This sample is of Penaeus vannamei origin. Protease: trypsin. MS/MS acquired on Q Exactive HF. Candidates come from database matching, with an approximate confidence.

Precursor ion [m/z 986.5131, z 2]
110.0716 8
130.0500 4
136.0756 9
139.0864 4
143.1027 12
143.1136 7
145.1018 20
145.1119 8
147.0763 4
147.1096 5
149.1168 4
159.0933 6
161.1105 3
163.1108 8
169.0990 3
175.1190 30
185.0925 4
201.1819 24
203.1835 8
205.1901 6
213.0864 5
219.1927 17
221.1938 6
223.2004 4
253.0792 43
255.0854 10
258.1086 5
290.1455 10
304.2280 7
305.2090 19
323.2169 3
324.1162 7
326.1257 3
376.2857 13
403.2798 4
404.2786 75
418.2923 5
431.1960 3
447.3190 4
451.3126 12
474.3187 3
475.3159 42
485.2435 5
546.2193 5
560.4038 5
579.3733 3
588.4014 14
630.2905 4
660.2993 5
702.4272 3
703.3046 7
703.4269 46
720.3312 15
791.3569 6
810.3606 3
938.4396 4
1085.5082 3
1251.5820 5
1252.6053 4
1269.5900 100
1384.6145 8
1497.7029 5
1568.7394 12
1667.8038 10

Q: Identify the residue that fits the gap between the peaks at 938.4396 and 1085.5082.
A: Gap 147.0686: phenylalanine (F), residue mass 147.0684.

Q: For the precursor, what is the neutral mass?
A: Mass (neutral) 1971.012 Da, computed as (m/z − 1.00728) × 2.

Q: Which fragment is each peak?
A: y1+ +R = 175.1190 | y2+ +D = 290.1455 | y6+ = 720.3312 | y8+ +FA = 938.4396 | y9+ +F = 1085.5082 | y11+ +PS = 1269.5900 | y12+ +D = 1384.6145 | y13+ +I = 1497.7029 | y14+ +A = 1568.7394 | b1+ +(itraq8)-V = 404.2786 | b2+ +A = 475.3159 | b3+ +I = 588.4014 | b4+ +D = 703.4269 | y6-NH3+ = 703.3046 | y11-H2O+ = 1251.5820 | a1+ = 376.2857 | a2+ = 447.3190 | a3+ = 560.4038 | AP internal = 169.0990 | PS internal = 185.0925 | DP internal = 213.0864 | PGFED internal = 546.2193

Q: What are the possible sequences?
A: (itraq8)-VAIDPSFFAPGFEDR
Match confidence: 0.99

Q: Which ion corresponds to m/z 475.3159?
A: The peak at m/z 475.3159 comes from b2+, that is, the first 2 residues (VA), charge 1+.

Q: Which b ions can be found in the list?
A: b1, b2, b3 and b4.